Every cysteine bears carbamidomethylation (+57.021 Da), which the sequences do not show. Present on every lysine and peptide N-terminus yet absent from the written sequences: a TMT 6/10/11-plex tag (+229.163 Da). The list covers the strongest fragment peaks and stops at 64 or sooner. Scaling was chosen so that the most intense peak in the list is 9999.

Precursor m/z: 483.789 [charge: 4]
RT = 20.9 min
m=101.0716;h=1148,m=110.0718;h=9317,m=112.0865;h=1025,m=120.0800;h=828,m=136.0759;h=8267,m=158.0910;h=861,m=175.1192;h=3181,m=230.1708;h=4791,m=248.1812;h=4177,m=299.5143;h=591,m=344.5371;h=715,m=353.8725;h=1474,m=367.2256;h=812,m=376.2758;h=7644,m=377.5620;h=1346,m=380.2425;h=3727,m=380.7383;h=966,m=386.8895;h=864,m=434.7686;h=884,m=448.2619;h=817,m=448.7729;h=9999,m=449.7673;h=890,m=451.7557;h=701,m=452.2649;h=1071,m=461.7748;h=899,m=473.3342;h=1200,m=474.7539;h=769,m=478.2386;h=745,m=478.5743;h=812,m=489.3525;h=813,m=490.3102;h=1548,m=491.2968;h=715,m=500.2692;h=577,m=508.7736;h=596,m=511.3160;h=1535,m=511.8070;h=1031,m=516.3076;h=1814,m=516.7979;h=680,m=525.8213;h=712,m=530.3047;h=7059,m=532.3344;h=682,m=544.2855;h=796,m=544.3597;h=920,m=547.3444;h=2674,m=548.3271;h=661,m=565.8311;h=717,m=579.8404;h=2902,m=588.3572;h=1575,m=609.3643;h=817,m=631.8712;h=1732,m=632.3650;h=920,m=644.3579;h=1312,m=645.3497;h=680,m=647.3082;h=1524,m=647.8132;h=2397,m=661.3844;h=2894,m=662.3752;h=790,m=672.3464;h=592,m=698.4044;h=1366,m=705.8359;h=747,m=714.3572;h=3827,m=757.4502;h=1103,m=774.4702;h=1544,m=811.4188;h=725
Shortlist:
* KGDHYVLNGNK: 0.99
Chemical formula: C78[13C]12H145N20[15N]3O23
Calculated monoisotopic mass: 1931.1197 Da
Matched intensity: 54%
Protein match: Isovaleryl-CoA dehydrogenase, mitochondrial (Ivd, P12007)
Protein positions: 184-194
Neutral mass: 1931.127 Da
Annotated peaks: 110.0718 H immonium | 136.0759 Y immonium | 230.1708 whole tag | 299.5143 b4 3+ | 353.8725 b5 3+ | 376.2758 y1 | 380.2425 b3 2+ | 386.8895 b6 3+ | 448.7729 b4 2+ | 530.3047 b5 2+ | 547.3444 y3 | 579.8404 b6 2+ | 644.3579 y4-NH3 | 661.3844 y4 | 757.4502 y5-NH3 | 774.4702 y5

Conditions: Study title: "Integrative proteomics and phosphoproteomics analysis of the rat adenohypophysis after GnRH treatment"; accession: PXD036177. The sample is from Rattus norvegicus. Sample conditions: material: adenohypophysis; multiplexed conditions: negative control and GnRH (gonadorelin) treated. Proteins were subjected to digestion with trypsin. Fragmentation: HCD; instrument: Q Exactive HF.